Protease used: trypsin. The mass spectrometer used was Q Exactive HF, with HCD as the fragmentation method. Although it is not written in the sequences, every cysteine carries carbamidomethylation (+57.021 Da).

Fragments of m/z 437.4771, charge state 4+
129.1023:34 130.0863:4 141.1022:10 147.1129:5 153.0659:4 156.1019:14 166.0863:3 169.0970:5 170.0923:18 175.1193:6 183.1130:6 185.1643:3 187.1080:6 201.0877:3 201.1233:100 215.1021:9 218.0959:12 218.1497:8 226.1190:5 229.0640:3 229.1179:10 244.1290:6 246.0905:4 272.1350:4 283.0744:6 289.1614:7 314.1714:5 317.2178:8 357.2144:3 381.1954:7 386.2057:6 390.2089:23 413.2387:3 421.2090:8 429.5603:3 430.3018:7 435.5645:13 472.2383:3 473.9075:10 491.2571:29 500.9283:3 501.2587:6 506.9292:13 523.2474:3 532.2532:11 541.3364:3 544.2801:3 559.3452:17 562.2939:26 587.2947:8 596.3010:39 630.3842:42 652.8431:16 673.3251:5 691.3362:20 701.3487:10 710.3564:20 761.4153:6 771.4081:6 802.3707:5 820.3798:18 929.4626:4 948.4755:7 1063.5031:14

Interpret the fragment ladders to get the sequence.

The 4+ precursor at m/z 437.4771 corresponds to a neutral mass of 1745.879 Da.

y ladder from the C-terminus, baseline water + proton = 19.018:
y1 175.1193: +156.1015 = R
y2 289.1614: +114.0421 = N
y3 390.2089: +101.0475 = T
y4 491.2571: +101.0482 = T
y5 562.2939: +71.0368 = A
y6 691.3362: +129.0423 = E
y7 820.3798: +129.0436 = E
y8 948.4755: +128.0957 = K
y9 1063.5031: +115.0276 = D
Step from the final y ion to the whole peptide (MH+): 683.38 = a gap, not read here

Reading, N- to C-terminus: <gap 683.38>DKEEATTNR (unresolved stretches are given as masses).

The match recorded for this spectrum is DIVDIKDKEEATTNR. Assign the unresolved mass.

- DIVDIK: calculated 683.385, observed 683.38
Calculated mass 1745.880 Da; observed 1745.879 Da.

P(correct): 0.99
Fragment annotation: {"175.12": "y1", "289.16": "y2", "390.21": "y3", "491.26": "y4", "562.29": "y5", "691.34": "y6", "820.38": "y7", "948.48": "y8", "1063.50": "y9", "532.25": "y9^2", "596.30": "y10^2", "652.84": "y11^2", "435.56": "y11^3", "710.36": "y12^2", "473.91": "y12^3", "506.93": "y13^3", "229.12": "b2", "272.14": "y2-NH3", "544.28": "y5-H2O", "673.33": "y6-H2O", "802.37": "y7-H2O", "523.25": "y9-H2O^2", "587.29": "y10-H2O^2", "701.35": "y12-H2O^2", "201.12": "a2", "187.11": "int. VD-CO", "201.09": "int. EA", "215.10": "int. VD", "244.13": "int. KD", "357.21": "int. DIK", "472.24": "int. DIKD"}
Further peaks fit a co-eluting peptide: NMAEIVAK (2+), giving y1 147.11, y2 218.15, b2 246.09, y3 317.22, y4 430.30, y5 559.35, y6 630.38